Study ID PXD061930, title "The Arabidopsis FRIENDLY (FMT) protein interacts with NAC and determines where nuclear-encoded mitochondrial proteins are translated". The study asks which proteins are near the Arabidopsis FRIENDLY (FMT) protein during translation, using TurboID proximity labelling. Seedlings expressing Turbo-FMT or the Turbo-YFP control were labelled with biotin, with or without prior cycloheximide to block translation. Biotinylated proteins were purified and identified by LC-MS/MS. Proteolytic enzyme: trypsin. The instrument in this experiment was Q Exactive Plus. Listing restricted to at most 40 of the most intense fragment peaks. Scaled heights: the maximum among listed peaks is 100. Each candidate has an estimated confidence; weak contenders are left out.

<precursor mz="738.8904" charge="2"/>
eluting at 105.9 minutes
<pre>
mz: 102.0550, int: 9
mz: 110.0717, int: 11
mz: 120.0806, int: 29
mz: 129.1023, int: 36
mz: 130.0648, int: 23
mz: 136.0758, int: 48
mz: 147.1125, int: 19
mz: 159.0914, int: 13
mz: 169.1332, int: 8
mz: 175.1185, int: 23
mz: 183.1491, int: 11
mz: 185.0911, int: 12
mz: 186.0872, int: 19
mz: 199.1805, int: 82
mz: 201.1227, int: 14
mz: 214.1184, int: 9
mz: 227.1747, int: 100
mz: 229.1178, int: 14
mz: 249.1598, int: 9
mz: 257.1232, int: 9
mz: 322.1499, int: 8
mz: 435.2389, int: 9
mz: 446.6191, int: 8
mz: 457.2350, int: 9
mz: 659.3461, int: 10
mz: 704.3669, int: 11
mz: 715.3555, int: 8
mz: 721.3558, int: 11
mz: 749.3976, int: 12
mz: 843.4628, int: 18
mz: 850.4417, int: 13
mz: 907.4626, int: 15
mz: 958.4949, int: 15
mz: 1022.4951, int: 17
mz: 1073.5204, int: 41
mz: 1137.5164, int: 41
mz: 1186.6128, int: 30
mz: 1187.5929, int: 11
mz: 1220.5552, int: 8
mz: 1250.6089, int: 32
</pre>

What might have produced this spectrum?
ILLDDGTSNILM(+15.99)R - 99%

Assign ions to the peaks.
175.1185 y1, 199.1805 a2, 201.1227 internal-LD-CO, 227.1747 b2, 229.1178 internal-LD, 322.1499 y2, 435.2389 y3, 749.3976 y6, 843.4628 y8-CH4SO, 850.4417 y7, 907.4626 y8, 958.4949 y9-CH4SO, 1022.4951 y9, 1073.5204 y10-CH4SO, 1137.5164 y10, 1250.6089 y11

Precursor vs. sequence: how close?
Compared with the calculated m/z (738.8900), the error amounts to +0.6 ppm.

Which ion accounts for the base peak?
m/z 227.1747 is b2: the first 2 residues (IL), charge 1+.

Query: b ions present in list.
b2.

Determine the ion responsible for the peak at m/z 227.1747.
m/z 227.1747 represents b2, namely the first 2 residues (IL), charge 1+.